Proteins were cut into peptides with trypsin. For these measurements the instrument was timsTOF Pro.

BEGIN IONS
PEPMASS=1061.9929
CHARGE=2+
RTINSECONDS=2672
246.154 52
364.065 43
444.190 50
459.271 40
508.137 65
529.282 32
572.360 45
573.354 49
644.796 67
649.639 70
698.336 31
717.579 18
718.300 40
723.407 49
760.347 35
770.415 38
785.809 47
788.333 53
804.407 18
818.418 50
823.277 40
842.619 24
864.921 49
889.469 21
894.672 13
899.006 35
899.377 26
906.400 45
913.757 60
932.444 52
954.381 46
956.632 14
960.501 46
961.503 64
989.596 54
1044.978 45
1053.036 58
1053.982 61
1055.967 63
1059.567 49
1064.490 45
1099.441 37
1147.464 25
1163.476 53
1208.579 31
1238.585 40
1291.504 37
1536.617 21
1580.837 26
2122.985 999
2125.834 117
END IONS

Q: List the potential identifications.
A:
1. WEQLC[Carbamidomethyl]AEM[Oxidation]VAADMINVAR, very strong, 99%

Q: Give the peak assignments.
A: y2 (246.154), b3 (444.190), y4 (459.271), y5 (572.360), a6 (760.347), b6 (788.333), y7 (818.418), y8 (889.469), b7-18 (899.377), y9 (960.501), y10 (1059.567), b9 (1163.476), prec (2122.985)

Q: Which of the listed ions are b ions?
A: b3, b6 and b9.

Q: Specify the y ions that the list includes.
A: y2, y4, y5, y7, y8, y9 and y10.

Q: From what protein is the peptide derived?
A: GDP-mannose 4,6-dehydratase (gmd, A0A0H3C5Y5), residues 334 to 351.

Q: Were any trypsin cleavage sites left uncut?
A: No site was missed.